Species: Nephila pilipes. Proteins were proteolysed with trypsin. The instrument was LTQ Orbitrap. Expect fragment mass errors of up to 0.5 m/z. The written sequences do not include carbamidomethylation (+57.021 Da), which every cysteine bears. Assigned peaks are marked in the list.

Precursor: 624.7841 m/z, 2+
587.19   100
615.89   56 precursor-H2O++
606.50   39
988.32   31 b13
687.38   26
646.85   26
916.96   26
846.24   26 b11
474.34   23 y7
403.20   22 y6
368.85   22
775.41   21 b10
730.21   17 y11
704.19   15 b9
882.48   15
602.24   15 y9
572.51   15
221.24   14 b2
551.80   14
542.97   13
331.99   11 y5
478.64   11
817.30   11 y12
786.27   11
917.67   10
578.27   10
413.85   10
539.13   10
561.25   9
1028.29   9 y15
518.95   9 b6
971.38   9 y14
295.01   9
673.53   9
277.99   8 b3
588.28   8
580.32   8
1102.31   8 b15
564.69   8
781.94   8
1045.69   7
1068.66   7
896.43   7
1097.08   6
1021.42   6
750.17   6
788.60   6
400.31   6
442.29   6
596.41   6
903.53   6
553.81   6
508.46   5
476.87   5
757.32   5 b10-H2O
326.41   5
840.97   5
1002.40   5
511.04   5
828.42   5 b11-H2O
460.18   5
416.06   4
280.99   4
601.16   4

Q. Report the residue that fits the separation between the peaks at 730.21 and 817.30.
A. Difference 87.09, in line with serine (S) (residue mass 87.03).

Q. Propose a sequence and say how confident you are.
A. {"GYGPGSGAGAAAAGGAG": "very strong, 99%"}

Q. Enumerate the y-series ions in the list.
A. y5, y6, y7, y9, y11, y12, y14 and y15.

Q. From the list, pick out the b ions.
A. b2, b3, b6, b9, b10, b11, b13 and b15.